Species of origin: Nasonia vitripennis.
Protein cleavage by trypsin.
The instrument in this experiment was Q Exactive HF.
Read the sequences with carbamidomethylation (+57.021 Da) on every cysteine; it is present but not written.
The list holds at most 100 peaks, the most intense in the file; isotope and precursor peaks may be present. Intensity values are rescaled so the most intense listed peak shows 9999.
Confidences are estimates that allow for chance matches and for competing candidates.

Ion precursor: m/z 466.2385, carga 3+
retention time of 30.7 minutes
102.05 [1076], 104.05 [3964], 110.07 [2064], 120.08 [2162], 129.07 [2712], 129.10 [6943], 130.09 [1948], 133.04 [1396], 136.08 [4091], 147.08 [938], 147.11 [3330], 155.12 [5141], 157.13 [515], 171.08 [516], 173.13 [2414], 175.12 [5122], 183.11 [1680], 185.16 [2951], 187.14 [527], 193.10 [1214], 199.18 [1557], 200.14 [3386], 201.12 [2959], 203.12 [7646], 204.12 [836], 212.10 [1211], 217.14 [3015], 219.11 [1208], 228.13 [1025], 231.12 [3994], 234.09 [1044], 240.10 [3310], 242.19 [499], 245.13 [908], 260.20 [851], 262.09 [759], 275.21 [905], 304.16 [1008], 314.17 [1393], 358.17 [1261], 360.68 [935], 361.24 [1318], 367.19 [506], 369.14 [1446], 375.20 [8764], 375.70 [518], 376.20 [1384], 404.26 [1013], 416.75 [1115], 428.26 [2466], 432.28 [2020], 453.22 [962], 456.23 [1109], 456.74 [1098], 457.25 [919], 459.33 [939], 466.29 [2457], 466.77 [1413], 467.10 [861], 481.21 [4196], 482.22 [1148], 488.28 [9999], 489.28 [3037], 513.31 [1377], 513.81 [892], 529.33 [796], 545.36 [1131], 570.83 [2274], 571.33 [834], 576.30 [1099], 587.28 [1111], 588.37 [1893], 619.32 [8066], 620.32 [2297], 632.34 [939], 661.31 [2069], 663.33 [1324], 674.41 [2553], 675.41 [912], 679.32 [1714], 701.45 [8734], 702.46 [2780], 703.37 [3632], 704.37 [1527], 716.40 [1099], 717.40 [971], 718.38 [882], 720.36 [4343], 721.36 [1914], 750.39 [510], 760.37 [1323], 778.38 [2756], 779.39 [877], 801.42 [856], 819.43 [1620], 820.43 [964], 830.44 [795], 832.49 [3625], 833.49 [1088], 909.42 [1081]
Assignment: GNTHAPTVMIAER (confidence 99%)
Modified residues: none; Error: +0.6 ppm; Explained intensity: 32%; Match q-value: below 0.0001; From protein: Glucose-methanol-choline oxidoreductase N-terminal domain-containing protein (A0A7M7QMT9); Species: Nasonia vitripennis; Neutral mass: 1395.694 Da
Peak assignments: Imm-E at 102.05, Imm-M at 104.05, Imm-H at 110.07, y1 at 175.12, y2 at 304.16, int(IAE) at 314.17, y3-NH3 at 358.17, y3 at 375.20, y3 isotope at 376.20, b5 at 481.21, b5 isotope at 482.22, y4 at 488.28, y4 isotope at 489.28, y5 at 619.32, y5 isotope at 620.32, b7-H2O at 661.31, b7 at 679.32, y6 at 718.38, b8-H2O at 760.37, b8 at 778.38, b8 isotope at 779.39, y7-H2O at 801.42, y7 at 819.43, b9 at 909.42